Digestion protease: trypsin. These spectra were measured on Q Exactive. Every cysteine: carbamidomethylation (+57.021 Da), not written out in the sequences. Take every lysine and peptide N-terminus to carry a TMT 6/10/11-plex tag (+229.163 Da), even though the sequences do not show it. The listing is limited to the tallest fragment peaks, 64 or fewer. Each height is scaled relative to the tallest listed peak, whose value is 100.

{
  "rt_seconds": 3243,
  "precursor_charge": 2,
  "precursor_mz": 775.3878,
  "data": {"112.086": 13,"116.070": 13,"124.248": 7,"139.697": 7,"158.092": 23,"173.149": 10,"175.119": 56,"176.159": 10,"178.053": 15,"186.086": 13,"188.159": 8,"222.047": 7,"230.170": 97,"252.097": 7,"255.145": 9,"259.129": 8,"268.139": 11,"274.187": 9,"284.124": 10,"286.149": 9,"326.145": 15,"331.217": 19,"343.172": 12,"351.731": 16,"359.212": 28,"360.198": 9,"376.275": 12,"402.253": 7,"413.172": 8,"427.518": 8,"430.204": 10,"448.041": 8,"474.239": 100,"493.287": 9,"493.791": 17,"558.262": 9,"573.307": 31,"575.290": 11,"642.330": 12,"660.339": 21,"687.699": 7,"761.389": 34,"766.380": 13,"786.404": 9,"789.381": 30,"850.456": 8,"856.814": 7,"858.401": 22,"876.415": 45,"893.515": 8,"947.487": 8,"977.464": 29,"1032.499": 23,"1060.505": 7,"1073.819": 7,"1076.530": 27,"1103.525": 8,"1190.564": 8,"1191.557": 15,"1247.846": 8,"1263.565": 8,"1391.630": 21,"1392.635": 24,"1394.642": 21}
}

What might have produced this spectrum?
EDVSESVGASGQR
Estimated probability: 0.99

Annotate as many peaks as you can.
112.086	R-NH3 immonium
158.092	y1-NH3+
175.119	y1+
186.086	int. GQ
230.170	intact tag
286.149	y2-NH3+
331.217	a1+
343.172	y3-NH3+
359.212	b1+
360.198	y3+
430.204	y4-NH3+
474.239	b2+
558.262	y6-NH3+
573.307	b3+
575.290	y6+
642.330	b4-H2O+
660.339	b4+
761.389	y8+
766.380	precursor-H2O++
789.381	b5+
858.401	b6-H2O+
876.415	b6+
977.464	y10+
1032.499	b8+
1076.530	y11+
1190.564	b10+
1191.557	y12+

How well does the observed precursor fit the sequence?
Calculation gives m/z 775.3864, hence an error of +1.8 ppm.

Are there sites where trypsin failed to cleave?
No missed sites.

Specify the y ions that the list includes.
y1, y3, y6, y8, y10, y11 and y12.